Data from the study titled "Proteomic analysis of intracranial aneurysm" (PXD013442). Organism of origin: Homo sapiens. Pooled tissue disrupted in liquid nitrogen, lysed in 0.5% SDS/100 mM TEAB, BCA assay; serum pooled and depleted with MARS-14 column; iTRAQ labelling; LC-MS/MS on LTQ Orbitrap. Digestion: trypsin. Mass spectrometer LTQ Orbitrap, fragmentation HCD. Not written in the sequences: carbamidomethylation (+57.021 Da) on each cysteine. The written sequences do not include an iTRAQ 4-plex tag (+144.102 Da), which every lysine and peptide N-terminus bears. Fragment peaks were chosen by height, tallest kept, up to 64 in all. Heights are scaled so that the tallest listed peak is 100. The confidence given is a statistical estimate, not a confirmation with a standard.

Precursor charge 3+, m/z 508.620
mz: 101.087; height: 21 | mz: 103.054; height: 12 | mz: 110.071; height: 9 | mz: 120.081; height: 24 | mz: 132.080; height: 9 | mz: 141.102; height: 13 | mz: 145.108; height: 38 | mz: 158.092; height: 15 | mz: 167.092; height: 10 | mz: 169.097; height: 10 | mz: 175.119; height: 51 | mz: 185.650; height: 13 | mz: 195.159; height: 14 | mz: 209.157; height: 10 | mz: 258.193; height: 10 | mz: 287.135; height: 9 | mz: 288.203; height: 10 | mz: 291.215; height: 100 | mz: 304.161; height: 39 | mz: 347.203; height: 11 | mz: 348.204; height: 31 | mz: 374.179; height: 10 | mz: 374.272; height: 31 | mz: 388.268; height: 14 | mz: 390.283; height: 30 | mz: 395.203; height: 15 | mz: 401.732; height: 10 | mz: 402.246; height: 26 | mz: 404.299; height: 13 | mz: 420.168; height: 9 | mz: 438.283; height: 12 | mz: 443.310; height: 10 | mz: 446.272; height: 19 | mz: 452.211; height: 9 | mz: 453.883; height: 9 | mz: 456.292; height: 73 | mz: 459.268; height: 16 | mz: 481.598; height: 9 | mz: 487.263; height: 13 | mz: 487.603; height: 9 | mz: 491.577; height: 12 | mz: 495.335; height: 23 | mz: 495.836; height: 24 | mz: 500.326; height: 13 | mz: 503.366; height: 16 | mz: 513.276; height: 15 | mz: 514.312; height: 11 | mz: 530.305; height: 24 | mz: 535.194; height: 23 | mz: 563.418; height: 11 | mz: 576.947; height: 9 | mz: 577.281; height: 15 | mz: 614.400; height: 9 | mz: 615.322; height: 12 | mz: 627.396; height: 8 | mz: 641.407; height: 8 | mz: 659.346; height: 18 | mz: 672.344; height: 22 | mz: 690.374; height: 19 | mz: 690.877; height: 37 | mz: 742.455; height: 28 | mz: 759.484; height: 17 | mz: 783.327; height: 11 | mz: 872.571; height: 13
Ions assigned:
* 291.215 = y_1 +K
* 563.418 = y_2 +K
* 374.272 = y_4^2 +AL
* 495.335 = y_6^2 +LE
* 420.168 = b_2 +CD
* 535.194 = b_3 +D
* 145.108 = cleaved tag
* 495.836 = y_6^2+i
Assignment: CDDLEALKK (0.98)
Modifications: only the fixed ones
Chemical formula: C57[13C]9H114N15[15N]3O20S
Explained intensity: 22%
Protein match: Integrin beta-1 (ITGB1, P05556)
Species: Homo sapiens
Order not shown by the fragments: C1-D2, L4-E5, A6-L7